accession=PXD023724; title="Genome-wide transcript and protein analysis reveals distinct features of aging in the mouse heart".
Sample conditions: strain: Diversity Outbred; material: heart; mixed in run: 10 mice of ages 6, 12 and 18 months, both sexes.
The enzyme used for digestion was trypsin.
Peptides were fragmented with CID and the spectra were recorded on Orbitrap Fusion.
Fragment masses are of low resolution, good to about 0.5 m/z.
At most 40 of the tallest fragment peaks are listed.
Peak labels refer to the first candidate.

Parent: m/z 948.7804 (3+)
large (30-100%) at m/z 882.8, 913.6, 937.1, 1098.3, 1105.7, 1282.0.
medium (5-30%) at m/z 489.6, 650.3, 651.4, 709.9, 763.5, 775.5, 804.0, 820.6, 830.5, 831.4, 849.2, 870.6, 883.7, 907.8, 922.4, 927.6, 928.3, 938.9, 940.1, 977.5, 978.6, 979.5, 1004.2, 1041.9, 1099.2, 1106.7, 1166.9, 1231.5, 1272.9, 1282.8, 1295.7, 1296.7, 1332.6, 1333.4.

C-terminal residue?
Y, that is, tyrosine.

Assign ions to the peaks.
650.3: y5
763.5: y6
820.6: y7
1295.7: y12
870.6: y16²⁺
830.5: b5
1105.7: b7
775.5: b11²⁺
804.0: b12²⁺
1041.9: b17²⁺
1098.3: b18²⁺
1166.9: b19²⁺
1231.5: b20²⁺
1282.0: b21²⁺
1332.6: b22²⁺
1004.2: b16-H2O²⁺
977.5: b6 or b15²⁺
651.4: y5 iso1
1106.7: b7 iso1

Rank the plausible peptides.
[TMT6plex]-C[Carbamidomethyl]PETLFQPSFIGMESAGIHETTY
Confidence in the match: confident
Alternative assignments: -

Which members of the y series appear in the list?
y5, y6, y7, y12 and y16.

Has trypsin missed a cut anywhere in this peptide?
Missed cleavages: none.

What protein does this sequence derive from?
Actin, alpha skeletal muscle (Acta1, P68134), residues 259 to 281; the same sequence is also encoded elsewhere (other genes: 4).

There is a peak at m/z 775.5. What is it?
m/z 775.5 = b11²⁺; the first 11 residues (CPETLFQPSFI), charge 2+.